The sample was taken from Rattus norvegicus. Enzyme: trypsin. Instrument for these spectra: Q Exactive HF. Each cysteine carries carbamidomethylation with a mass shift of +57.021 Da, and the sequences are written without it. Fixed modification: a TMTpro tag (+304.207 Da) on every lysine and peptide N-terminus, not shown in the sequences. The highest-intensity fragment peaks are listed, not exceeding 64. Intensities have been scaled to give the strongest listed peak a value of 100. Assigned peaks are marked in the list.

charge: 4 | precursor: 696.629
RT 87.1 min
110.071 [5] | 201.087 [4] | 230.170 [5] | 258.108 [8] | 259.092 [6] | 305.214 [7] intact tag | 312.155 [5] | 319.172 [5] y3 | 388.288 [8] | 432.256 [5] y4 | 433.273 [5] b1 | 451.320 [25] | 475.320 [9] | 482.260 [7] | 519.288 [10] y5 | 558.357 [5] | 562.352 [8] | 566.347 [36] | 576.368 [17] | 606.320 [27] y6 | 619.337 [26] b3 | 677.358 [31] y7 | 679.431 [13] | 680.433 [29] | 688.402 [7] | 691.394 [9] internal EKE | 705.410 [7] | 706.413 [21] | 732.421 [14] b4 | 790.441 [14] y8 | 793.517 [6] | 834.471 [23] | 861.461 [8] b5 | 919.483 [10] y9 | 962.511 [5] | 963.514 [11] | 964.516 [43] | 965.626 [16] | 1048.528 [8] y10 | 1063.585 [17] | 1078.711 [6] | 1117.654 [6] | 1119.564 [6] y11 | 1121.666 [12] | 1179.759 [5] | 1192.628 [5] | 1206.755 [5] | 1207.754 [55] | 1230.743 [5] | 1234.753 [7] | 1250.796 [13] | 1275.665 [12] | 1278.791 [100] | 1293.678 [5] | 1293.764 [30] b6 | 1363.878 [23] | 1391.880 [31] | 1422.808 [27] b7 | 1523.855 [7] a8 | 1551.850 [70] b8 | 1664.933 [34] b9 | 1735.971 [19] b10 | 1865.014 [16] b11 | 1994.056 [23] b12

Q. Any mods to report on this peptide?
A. Negative.

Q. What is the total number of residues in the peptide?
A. The peptide is 20 residues long.

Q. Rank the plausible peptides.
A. QADLEKEELAEELASSLSGR
Assignment confidence: 99%

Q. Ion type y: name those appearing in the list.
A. y3, y4, y5, y6, y7, y8, y9, y10 and y11.

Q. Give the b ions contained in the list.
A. b1, b3, b4, b5, b6, b7, b8, b9, b10, b11 and b12.

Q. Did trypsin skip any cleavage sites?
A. Missed sites: 1, after K6.